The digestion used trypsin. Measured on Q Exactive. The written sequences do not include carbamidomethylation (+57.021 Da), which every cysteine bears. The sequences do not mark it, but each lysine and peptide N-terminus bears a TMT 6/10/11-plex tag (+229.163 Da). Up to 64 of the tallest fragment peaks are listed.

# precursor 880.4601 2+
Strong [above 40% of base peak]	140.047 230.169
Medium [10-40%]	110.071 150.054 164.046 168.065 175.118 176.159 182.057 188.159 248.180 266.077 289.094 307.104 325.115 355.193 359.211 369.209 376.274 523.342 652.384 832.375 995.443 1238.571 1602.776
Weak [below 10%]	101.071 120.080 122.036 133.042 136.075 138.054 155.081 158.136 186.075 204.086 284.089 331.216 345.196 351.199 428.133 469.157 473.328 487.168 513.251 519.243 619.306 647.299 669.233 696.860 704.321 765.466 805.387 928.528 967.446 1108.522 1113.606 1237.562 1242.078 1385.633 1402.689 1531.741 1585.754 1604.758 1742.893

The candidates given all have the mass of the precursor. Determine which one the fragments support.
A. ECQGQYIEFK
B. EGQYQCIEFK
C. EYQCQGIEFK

A (ECQGQYIEFK). For the b and y ions, the match counts are 14 for A, 8 for B and 8 for C.

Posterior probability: 0.99
Identified fragments:
- immonium Q, 101.071
- immonium F, 120.080
- immonium C(cam), 133.042
- immonium Y, 136.075
- tag ion, 230.169
- a(1), 331.216
- b(1), 359.211
- y(1), 376.274
- b(2), 519.243
- y(2), 523.342
- a(3), 619.306
- b(3), 647.299
- y(3), 652.384
- b(4), 704.321
- y(4), 765.466
- b(5), 832.375
- y(5), 928.528
- a(6), 967.446
- b(6), 995.443
- b(7), 1108.522
- y(7), 1113.606
- b(8), 1237.562